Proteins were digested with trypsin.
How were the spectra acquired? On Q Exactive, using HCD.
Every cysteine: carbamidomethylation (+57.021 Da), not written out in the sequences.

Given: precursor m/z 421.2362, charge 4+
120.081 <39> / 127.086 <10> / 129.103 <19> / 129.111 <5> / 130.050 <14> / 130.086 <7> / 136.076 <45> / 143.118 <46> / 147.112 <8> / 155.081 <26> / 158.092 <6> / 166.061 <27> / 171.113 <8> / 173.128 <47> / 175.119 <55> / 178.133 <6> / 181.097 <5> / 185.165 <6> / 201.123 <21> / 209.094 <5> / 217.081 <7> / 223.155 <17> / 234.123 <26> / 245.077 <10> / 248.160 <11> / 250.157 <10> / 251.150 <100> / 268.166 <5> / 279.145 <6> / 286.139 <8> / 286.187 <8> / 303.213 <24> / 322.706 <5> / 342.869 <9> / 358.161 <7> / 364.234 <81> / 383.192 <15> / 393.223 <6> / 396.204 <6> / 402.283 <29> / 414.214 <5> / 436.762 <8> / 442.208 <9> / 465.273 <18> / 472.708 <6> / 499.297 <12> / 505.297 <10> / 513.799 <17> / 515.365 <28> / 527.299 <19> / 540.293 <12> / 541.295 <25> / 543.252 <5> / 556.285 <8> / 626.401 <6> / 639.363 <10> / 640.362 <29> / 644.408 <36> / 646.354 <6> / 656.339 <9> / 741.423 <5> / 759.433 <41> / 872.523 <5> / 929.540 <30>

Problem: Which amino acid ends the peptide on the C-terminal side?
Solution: Arginine [R].

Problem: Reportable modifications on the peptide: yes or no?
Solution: No modification to report.

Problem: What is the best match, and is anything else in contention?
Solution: {"IHIYEPGLDELVKR": "99%"}

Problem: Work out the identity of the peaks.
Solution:
127.086 → internal PG-CO
136.076 → Y immonium
143.118 → internal GL-CO
155.081 → internal PG
158.092 → y1-NH3
171.113 → internal GL
175.119 → y1
217.081 → internal DE-CO
223.155 → a2
245.077 → internal DE
251.150 → b2
268.166 → internal PGL
286.139 → internal GLD
286.187 → y2-NH3
303.213 → y2
322.706 → y5++
342.869 → y9+++
358.161 → internal LDE
364.234 → b3
383.192 → internal PGLD
402.283 → y3
414.214 → internal HIY
436.762 → y7++
465.273 → y8++
513.799 → y9++
515.365 → y4
527.299 → b4
543.252 → internal HIYE
626.401 → y5-H2O
644.408 → y5
656.339 → b5
741.423 → y6-H2O
759.433 → y6
872.523 → y7
929.540 → y8